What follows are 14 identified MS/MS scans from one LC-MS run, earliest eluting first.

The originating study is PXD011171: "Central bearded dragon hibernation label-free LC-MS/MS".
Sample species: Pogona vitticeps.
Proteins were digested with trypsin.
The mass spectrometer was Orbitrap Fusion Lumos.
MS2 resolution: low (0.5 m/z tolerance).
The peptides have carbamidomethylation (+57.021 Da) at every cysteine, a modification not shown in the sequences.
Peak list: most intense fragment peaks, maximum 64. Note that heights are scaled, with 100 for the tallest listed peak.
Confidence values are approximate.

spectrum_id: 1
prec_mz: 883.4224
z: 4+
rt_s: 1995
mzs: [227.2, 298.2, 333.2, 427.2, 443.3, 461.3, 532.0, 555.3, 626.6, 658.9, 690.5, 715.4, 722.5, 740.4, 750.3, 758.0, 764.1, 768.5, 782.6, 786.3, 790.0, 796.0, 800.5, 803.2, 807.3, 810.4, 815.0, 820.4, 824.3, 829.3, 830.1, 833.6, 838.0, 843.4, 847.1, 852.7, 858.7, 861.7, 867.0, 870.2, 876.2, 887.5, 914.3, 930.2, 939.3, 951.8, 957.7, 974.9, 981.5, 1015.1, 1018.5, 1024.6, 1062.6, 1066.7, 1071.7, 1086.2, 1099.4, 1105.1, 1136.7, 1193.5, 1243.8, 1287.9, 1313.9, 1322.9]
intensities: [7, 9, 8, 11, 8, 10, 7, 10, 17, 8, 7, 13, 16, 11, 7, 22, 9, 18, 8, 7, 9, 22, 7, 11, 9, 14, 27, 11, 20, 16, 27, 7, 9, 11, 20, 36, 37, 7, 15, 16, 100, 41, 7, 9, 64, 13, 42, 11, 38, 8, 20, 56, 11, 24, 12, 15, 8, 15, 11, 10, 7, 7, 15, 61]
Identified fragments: 333.2 = y4, 443.3 = y5-H2O, 461.3 = y5, 532.0 = b9(2+), 626.6 = b17(3+), 658.9 = b18(3+), 722.5 = b6, 758.0 = b21(3+), 796.0 = b22(3+), 858.7 = b24(3+), 887.5 = y9, 930.2 = b17-H2O(2+), 939.3 = b17(2+), 957.7 = b27(3+), 981.5 = b28(3+), 1024.6 = b29(3+), 1062.6 = b9, 1071.7 = b20(2+), 1086.2 = b31(3+), 1105.1 = b32(3+), 1193.5 = b22(2+), 1243.8 = b23(2+), 1322.9 = b25(2+)
Peptide: RPENPKPQDGKETKAAEPPAENTSAPEAEQGGAE
ID confidence: 99%
Modifications: none
Share of listed intensity explained: 47%
Protein's organism: Pogona vitticeps
Stretches of unproven order: R1-K6, P7-D9, G10-E17, P19-A20, P26-E27, A33-E34

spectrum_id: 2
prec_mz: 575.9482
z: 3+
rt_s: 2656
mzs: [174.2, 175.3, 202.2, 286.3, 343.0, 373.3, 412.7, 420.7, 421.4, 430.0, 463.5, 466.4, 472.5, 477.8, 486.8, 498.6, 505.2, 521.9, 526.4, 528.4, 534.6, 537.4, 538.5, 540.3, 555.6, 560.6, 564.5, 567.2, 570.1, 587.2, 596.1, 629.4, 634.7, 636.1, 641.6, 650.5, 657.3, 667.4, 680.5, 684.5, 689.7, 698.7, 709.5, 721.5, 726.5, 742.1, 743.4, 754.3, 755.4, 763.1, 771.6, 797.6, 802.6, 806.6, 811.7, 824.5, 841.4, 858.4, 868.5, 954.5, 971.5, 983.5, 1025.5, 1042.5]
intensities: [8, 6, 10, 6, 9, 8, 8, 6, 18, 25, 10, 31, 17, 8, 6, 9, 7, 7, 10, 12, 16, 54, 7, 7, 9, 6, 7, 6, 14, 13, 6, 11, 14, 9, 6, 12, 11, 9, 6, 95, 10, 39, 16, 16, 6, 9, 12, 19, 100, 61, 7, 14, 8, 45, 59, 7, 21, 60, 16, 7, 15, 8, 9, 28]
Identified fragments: 174.2 = a2, 202.2 = b2, 286.3 = y2-NH3, 343.0 = y5(2+), 420.7 = b7-H2O(2+), 430.0 = b7(2+), 466.4 = y3, 521.9 = b9(2+), 537.4 = y4, 538.5 = y4 isotope, 570.1 = parent-H2O(3+), 634.7 = y10(2+), 667.4 = y5-NH3, 684.5 = y5, 698.7 = y11(2+), 726.5 = b6-NH3, 743.4 = b6, 755.4 = y6, 763.1 = y12(2+), 806.6 = y13(2+), 841.4 = b7-NH3, 858.4 = b7, 868.5 = y7, 954.5 = b8-NH3, 971.5 = b8, 983.5 = y8, 1042.5 = b9
Peptide: NSEQRQDIAFAYQR
ID confidence: 99%
Modifications: none
Share of listed intensity explained: 63%
Protein's organism: Pogona vitticeps
Stretches of unproven order: R5-Q6, Y12-R14

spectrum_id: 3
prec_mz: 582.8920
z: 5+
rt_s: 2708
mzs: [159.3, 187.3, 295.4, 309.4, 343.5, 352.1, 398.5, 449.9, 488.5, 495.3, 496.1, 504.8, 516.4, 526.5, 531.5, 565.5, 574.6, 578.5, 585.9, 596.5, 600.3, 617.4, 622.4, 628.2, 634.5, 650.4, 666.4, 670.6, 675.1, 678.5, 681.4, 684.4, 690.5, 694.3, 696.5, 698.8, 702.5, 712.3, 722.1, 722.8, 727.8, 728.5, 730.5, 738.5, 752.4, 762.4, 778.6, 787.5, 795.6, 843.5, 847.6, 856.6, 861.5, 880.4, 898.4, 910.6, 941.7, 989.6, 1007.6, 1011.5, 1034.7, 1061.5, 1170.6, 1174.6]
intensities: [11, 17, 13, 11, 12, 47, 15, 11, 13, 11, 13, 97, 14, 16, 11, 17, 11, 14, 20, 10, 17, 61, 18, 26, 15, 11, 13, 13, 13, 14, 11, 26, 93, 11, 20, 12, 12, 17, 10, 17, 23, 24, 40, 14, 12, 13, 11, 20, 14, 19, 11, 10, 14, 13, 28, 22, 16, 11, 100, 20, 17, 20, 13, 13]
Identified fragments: 159.3 = immonium W, 309.4 = b5(2+), 398.5 = y7(2+), 504.8 = b13(3+) or y9(2+), 585.9 = y10(2+), 600.3 = b5-NH3, 617.4 = b5, 678.5 = y6-H2O, 690.5 = y18(3+), 696.5 = y6, 730.5 = b6, 778.6 = y14-H2O(2+) or y7-NH3, 787.5 = y14(2+), 795.6 = y7, 843.5 = b7, 910.6 = y8, 941.7 = y17(2+), 1007.6 = y9, 1034.7 = y18(2+), 1170.6 = y10
Peptide: DVKNCIIWGNHSSTQYPDVNHAKVK
ID confidence: 99%
Modifications: only the fixed ones
Share of listed intensity explained: 48%
Protein's organism: Pogona vitticeps
Stretches of unproven order: D1-C5, G9-H11, S12-Q15, N20-K25

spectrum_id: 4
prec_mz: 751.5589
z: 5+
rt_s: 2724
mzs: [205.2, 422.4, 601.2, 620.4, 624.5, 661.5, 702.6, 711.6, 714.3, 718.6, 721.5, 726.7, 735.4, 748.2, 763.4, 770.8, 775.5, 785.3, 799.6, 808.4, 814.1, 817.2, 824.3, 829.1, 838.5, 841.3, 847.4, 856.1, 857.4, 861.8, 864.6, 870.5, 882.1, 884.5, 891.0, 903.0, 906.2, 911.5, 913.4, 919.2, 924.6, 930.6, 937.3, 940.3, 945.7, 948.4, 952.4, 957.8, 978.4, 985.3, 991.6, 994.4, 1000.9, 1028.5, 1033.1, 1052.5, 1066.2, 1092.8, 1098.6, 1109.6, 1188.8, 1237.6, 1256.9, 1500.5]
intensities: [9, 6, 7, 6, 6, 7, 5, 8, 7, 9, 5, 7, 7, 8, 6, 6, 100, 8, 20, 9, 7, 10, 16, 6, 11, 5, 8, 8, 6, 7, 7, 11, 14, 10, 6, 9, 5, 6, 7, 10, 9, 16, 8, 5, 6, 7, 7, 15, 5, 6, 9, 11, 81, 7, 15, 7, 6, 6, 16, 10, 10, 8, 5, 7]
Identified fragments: 205.2 = y2, 624.5 = b5, 711.6 = b15(2+), 748.2 = parent-H2O(5+), 884.5 = y8, 924.6 = b9, 1000.9 = b30(3+), 1033.1 = b31(3+), 1052.5 = b11, 1098.6 = b33(3+), 1109.6 = b12, 1237.6 = b13, 1500.5 = b30(2+)
Peptide: LMELHGEGGGAGKPSGDETGAKVERADGYEPPVQESV
ID confidence: 90%
Modifications: none
Share of listed intensity explained: 28%
Protein's organism: Pogona vitticeps
Stretches of unproven order: L1-H5, G6-G9, G10-A11, P14-S15, G16-Y29, P32-V33, Q34-E35, S36-V37

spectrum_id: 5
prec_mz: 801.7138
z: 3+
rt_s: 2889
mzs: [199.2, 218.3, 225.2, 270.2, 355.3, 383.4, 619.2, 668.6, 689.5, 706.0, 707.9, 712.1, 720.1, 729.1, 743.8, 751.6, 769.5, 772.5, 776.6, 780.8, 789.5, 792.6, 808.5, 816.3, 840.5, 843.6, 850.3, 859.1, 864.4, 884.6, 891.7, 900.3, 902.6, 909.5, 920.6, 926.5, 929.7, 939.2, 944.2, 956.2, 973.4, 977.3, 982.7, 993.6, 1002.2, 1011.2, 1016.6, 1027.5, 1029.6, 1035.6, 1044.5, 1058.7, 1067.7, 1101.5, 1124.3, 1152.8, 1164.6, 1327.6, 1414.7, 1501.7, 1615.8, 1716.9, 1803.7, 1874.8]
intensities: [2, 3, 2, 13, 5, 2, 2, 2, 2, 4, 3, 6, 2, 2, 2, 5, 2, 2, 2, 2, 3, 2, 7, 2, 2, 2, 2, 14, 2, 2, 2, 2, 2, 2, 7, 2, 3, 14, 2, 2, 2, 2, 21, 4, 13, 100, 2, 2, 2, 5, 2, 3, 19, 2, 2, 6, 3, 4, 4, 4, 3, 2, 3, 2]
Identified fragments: 218.3 = y2, 270.2 = b3, 355.3 = a4, 707.9 = y13(2+), 712.1 = y20(3+), 751.6 = y14(2+), 772.5 = y8-NH3, 789.5 = y8, 808.5 = y15(2+), 859.1 = y16(2+), 920.6 = y9, 939.2 = y17(2+), 973.4 = y18-H2O(2+), 982.7 = y18(2+), 1002.2 = y19-H2O(2+), 1011.2 = y19(2+), 1035.6 = y10, 1067.7 = y20(2+), 1124.3 = y21(2+), 1152.8 = y22(2+), 1164.6 = y11, 1327.6 = y12, 1414.7 = y13, 1501.7 = y14, 1615.8 = y15, 1716.9 = y16
Peptide: VGLIGSCTNSSYEDMGRSTAVAK
ID confidence: 99%
Modifications: only the fixed ones
Share of listed intensity explained: 77%
Protein's organism: Pogona vitticeps
Stretches of unproven order: G16-V21, A22-K23

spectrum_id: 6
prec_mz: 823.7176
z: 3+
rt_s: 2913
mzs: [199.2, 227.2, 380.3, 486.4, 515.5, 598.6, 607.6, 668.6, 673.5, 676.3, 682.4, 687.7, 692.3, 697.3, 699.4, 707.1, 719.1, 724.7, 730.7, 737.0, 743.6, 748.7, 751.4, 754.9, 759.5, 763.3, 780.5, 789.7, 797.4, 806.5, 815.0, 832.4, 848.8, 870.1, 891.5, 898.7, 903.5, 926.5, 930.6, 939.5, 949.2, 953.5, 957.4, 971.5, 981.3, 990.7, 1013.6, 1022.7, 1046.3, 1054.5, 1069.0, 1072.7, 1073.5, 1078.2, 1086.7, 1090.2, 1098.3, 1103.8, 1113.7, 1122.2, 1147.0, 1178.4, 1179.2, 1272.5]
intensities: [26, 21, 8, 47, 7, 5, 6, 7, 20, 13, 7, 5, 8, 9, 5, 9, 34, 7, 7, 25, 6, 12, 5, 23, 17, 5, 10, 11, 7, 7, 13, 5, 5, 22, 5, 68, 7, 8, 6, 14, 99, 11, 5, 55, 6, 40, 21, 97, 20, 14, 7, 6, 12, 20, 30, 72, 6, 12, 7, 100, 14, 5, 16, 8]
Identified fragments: 199.2 = a2, 227.2 = b2, 380.3 = y6(2+), 486.4 = y8(2+), 515.5 = y4, 673.5 = y11(2+), 692.3 = b12(2+), 724.7 = y18(3+), 748.7 = y19(3+), 754.9 = y12(2+), 759.5 = y6, 832.4 = b8, 870.1 = y14(2+), 898.7 = y15(2+), 949.2 = y16(2+), 953.5 = y8-H2O, 971.5 = y8, 1013.6 = b18(2+) or y17-H2O(2+), 1022.7 = y17(2+), 1086.7 = y9 or y18(2+), 1122.2 = y19(2+)
Peptide: ILAQM(+15.99)TGTEYMQDPDEDALRR
ID confidence: 99%
Modifications: oxidation on M5
Share of listed intensity explained: 58%
Protein's organism: Pogona vitticeps
Stretches of unproven order: M11-Q12, P14-D15, E16-D17, A18-R21

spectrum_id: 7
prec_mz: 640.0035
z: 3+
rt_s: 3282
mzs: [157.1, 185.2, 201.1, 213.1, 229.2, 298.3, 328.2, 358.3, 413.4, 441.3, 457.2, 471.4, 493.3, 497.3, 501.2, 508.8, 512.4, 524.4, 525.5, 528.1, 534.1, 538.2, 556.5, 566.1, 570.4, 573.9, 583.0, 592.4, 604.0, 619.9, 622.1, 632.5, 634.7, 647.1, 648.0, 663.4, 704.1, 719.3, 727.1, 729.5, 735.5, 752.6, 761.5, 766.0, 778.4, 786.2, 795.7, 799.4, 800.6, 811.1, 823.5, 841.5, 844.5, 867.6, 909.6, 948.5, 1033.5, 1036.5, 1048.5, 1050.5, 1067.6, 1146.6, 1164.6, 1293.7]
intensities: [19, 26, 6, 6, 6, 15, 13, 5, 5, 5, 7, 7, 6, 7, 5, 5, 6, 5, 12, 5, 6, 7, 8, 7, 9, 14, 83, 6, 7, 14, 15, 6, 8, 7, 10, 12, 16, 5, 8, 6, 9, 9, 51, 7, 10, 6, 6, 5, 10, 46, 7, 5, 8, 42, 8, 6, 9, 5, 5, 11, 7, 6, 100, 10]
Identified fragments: 157.1 = a2, 185.2 = b2, 298.3 = b3, 512.4 = b5, 525.5 = y10-H2O(2+), 573.9 = y11-H2O(2+), 583.0 = y11(2+), 663.4 = y6, 704.1 = y13(2+), 752.6 = y14-H2O(2+), 761.5 = y14(2+), 778.4 = y7, 799.4 = b15(2+), 811.1 = y15(2+), 867.6 = y16(2+), 909.6 = y8, 1050.5 = y10-NH3, 1067.6 = y10, 1146.6 = y11-H2O, 1164.6 = y11, 1293.7 = y12
Peptide: AILVDLEPGTMDSVRSSK
ID confidence: 99%
Modifications: none
Share of listed intensity explained: 62%
Protein's organism: Pogona vitticeps
Stretches of unproven order: A1-I2, G9-T10, S13-R15, S16-K18

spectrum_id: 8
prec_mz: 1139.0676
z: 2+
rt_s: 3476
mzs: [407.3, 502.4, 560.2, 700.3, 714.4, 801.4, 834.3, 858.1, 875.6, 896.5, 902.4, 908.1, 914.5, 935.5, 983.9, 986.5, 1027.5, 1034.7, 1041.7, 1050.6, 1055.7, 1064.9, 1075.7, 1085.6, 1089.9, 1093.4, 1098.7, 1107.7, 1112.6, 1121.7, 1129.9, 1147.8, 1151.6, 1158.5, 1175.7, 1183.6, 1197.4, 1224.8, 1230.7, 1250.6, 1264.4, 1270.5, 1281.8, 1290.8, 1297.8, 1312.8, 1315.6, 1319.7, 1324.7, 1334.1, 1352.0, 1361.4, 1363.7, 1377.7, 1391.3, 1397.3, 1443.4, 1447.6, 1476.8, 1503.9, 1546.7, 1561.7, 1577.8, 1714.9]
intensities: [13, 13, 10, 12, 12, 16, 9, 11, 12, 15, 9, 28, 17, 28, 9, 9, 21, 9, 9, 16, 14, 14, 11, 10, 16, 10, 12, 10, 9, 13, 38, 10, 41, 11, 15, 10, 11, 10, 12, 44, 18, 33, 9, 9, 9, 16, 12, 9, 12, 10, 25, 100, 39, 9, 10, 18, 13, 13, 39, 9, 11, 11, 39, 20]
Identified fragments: 502.4 = y4, 700.3 = b6, 801.4 = b7, 834.3 = y7, 858.1 = y15(2+), 896.5 = b8-H2O, 914.5 = b8, 935.5 = y8, 1027.5 = b9, 1050.6 = y9, 1098.7 = a10, 1129.9 = parent-H2O(2+), 1151.6 = y10, 1250.6 = y11, 1324.7 = b12-H2O, 1363.7 = y12, 1476.8 = y13, 1577.8 = y14, 1714.9 = y15
Peptide: SAQFEHTLLVTDTGCDILTR
ID confidence: 99%
Modifications: only the fixed ones
Share of listed intensity explained: 41%
Protein's organism: Pogona vitticeps
Stretches of unproven order: S1-E5, G14-D16, I17-R20

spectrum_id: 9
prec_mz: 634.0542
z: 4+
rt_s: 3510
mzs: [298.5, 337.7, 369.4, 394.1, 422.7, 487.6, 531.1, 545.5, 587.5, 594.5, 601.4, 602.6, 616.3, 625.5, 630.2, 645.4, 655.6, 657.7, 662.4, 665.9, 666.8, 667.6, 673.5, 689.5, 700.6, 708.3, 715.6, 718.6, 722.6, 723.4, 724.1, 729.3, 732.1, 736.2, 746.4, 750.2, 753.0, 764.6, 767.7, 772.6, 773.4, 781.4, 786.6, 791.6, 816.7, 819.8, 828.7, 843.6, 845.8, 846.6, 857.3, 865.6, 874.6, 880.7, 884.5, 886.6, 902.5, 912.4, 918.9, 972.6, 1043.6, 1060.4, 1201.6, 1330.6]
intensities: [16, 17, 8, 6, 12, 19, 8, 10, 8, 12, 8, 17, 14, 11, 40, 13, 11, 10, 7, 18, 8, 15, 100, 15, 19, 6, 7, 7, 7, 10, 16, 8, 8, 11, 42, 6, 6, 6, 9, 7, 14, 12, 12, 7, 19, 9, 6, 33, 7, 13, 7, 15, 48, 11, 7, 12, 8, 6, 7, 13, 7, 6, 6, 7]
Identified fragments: 394.1 = y7(2+), 422.7 = y8(2+), 487.6 = y4, 601.4 = b9(2+), 602.6 = y11(2+), 616.3 = y5, 645.4 = b5, 655.6 = y6-H2O, 665.9 = b10(2+), 673.5 = y6, 722.6 = y18(3+), 723.4 = y13(2+), 772.6 = b12-H2O(2+), 773.4 = b6, 781.4 = b12(2+), 786.6 = y7, 816.7 = y14(2+), 843.6 = y8, 845.8 = b13(2+), 865.6 = b14-H2O(2+), 874.6 = b14(2+), 884.5 = b7-H2O, 902.5 = b7, 972.6 = y9, 1043.6 = y10, 1201.6 = b9, 1330.6 = b10
Peptide: CHAFEKEWLECAEGIGELRAK
ID confidence: 99%
Modifications: only the fixed ones
Share of listed intensity explained: 52%
Protein's organism: Pogona vitticeps
Stretches of unproven order: C1-A3, F4-E5, L18-K21

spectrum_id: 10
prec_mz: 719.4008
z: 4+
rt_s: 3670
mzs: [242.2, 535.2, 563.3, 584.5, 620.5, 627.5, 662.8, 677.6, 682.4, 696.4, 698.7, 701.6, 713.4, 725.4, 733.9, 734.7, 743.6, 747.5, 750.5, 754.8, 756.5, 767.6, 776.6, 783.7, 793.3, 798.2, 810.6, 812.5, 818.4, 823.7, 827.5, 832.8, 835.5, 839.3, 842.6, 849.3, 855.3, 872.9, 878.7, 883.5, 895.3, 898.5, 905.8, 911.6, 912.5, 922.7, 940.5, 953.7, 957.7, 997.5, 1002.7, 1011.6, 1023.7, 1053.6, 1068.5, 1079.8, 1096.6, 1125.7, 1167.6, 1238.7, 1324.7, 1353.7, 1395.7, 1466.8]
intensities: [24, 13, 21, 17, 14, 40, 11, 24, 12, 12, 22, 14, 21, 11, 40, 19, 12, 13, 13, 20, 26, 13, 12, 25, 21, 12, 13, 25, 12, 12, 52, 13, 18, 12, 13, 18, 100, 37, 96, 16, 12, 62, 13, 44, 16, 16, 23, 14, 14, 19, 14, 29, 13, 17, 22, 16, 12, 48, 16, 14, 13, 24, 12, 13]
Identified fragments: 242.2 = b3, 627.5 = y5, 677.6 = y12(2+) or y19-H2O(3+), 733.9 = y13(2+), 754.8 = y21(3+), 756.5 = y6, 783.7 = y14(2+), 827.5 = y7, 855.3 = y24(3+), 878.7 = y25(3+), 898.5 = y8, 911.6 = y17(2+), 940.5 = b10, 1011.6 = y9, 1053.6 = b11, 1096.6 = a12, 1125.7 = y10, 1238.7 = y11, 1353.7 = y12, 1466.8 = y13
Peptide: AAVAGEDGRLIAGQVLDINLAAEPKLNR
ID confidence: 99%
Modifications: none
Share of listed intensity explained: 52%
Protein's organism: Pogona vitticeps
Stretches of unproven order: A1-V3, G5-D7, G8-L10, A12-Q14, P24-R28

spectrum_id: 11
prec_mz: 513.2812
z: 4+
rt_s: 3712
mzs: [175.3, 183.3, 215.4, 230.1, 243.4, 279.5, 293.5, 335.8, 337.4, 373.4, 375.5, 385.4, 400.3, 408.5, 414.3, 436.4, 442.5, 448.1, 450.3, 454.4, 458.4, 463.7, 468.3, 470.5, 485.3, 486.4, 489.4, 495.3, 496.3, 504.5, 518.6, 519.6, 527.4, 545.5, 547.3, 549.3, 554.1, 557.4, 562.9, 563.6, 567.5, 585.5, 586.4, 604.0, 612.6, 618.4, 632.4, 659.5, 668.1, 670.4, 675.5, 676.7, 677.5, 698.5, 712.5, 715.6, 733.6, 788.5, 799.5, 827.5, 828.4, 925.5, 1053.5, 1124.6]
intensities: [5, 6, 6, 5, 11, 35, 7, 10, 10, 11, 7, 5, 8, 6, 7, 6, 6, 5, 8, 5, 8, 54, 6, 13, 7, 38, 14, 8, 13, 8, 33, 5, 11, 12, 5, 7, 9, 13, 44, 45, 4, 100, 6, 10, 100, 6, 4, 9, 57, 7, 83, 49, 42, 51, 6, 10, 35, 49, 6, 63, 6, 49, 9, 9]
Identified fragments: 175.3 = y1, 293.5 = b5(2+), 373.4 = b3, 375.5 = y3, 414.3 = b7(2+), 463.7 = y8(2+) or b8(2+), 468.3 = b4-H2O, 486.4 = b4, 489.4 = y4, 527.4 = y9(2+), 557.4 = a5, 562.9 = y10(2+), 563.6 = b10(2+), 567.5 = b5-H2O, 585.5 = b5, 586.4 = b5 isotope, 612.6 = y11(2+), 618.4 = y5, 675.5 = y6, 698.5 = b6, 733.6 = y13(2+), 788.5 = y7, 827.5 = b7, 828.4 = b7 isotope, 925.5 = y8, 1053.5 = y9, 1124.6 = y10
Peptide: DTRLVLEVAQHLGENTVR
ID confidence: 99%
Modifications: none
Share of listed intensity explained: 65%
Protein's organism: Pogona vitticeps
Stretches of unproven order: D1-R3, T16-V17

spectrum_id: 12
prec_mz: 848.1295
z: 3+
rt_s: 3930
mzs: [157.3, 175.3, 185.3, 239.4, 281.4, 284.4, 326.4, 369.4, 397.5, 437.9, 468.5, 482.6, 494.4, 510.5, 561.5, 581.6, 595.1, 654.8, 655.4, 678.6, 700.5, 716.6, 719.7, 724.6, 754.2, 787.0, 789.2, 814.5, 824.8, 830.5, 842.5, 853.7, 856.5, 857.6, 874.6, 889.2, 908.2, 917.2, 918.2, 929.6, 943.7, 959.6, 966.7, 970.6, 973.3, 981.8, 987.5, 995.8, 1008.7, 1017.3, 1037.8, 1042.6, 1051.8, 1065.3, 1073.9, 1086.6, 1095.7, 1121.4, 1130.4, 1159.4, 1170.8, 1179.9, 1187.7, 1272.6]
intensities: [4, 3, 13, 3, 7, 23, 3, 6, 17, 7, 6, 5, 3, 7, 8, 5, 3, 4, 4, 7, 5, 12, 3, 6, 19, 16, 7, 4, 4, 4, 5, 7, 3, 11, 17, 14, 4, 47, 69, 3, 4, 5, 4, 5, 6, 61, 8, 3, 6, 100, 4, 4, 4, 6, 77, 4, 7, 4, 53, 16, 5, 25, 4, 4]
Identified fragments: 175.3 = y1, 185.3 = b2, 281.4 = y4(2+), 284.4 = b3, 369.4 = a4, 397.5 = b4, 437.9 = y7(2+), 494.4 = y8(2+), 510.5 = b5, 561.5 = y4, 581.6 = b6, 724.6 = y12(2+), 787.0 = y21(3+), 789.2 = y13(2+), 853.7 = y14(2+), 856.5 = y7-H2O, 857.6 = y7-NH3, 874.6 = y7, 889.2 = y15(2+), 966.7 = b10, 970.6 = y8-NH3, 981.8 = y17(2+), 1017.3 = y18(2+), 1073.9 = y19(2+), 1095.7 = b11, 1130.4 = y20(2+), 1179.9 = y21(2+)
Peptide: ALVILAKGAEEMETVIPTDVMRR
ID confidence: 99%
Modifications: none
Share of listed intensity explained: 63%
Protein's organism: Pogona vitticeps
Stretches of unproven order: A1-L2, K7-G8, M12-V15, P17-D19, V20-R22

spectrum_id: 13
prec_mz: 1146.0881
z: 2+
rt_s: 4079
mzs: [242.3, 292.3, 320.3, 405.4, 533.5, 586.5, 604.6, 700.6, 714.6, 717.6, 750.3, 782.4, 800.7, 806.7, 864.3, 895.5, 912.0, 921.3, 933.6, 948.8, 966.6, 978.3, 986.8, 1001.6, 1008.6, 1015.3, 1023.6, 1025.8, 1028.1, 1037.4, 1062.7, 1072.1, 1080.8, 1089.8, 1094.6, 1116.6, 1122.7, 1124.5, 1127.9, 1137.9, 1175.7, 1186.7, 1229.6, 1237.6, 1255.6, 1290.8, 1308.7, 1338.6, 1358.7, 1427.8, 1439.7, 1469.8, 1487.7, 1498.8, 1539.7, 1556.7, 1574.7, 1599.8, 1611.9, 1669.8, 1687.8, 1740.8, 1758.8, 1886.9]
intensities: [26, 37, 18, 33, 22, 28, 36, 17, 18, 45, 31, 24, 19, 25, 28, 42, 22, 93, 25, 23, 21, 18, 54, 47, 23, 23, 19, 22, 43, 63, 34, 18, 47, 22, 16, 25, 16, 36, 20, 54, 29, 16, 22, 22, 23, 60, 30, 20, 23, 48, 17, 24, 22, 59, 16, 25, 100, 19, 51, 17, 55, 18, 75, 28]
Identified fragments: 242.3 = b2, 320.3 = y3, 405.4 = b3, 533.5 = b4, 586.5 = b5-H2O, 604.6 = b5, 700.6 = b6-NH3, 714.6 = b12(2+), 717.6 = b6, 806.7 = b14(2+), 864.3 = y8, 933.6 = b8, 986.8 = b17(2+), 1001.6 = y9, 1025.8 = y18(2+), 1037.4 = b18(2+), 1062.7 = b9, 1080.8 = b19(2+) or y19-H2O(2+), 1089.8 = y19(2+), 1116.6 = y10, 1175.7 = b10, 1229.6 = y11, 1290.8 = b11, 1358.7 = y12, 1427.8 = b12, 1469.8 = y13-H2O, 1487.7 = y13, 1498.8 = b13, 1556.7 = y14-H2O, 1574.7 = y14, 1611.9 = b14, 1669.8 = y15-H2O, 1687.8 = y15, 1740.8 = y16-H2O, 1758.8 = y16, 1886.9 = y17
Peptide: LKYKAISEELDHALNDMTSI
ID confidence: 99%
Modifications: none
Share of listed intensity explained: 63%
Stretches of unproven order: N15-M17, S19-I20

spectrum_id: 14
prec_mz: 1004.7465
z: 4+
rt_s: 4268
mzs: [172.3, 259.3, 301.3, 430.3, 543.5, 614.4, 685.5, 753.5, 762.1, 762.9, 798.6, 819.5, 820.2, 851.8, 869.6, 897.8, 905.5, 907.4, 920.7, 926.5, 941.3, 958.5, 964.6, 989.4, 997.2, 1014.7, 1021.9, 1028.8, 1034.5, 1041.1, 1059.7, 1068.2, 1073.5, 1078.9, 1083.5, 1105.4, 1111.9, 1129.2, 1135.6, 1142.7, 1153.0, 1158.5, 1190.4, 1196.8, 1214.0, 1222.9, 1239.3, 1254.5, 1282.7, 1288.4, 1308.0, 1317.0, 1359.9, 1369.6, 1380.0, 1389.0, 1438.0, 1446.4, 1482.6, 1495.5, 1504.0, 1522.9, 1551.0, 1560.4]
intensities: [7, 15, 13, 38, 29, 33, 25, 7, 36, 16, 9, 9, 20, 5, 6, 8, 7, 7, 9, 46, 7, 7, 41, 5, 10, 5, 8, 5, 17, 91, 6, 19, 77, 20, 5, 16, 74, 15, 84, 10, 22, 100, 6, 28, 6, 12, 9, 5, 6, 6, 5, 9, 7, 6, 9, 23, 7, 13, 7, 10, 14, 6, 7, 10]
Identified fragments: 762.1 = y14(2+) or y22(3+), 819.5 = y15(2+), 905.5 = y17(2+), 907.4 = y26(3+), 926.5 = y27(3+), 941.3 = y18(2+), 1014.7 = y19(2+), 1028.8 = y9, 1034.5 = y20-NH3(2+) or y20-H2O(2+), 1059.7 = b21-H2O(2+), 1078.9 = y21(2+), 1142.7 = y22(2+), 1222.9 = y23(2+), 1288.4 = y24(2+), 1317.0 = y25(2+), 1380.0 = y27-H2O(2+), 1389.0 = y27(2+), 1522.9 = y14
Peptide: ADEEIAALVVDNGSGMCKAGFAGDDAPRAVFPSIVGRPR
ID confidence: 90%
Modifications: only the fixed ones
Share of listed intensity explained: 20%
Stretches of unproven order: A1-N12, A19-G20, G23-D24, A26-V30, F31-R39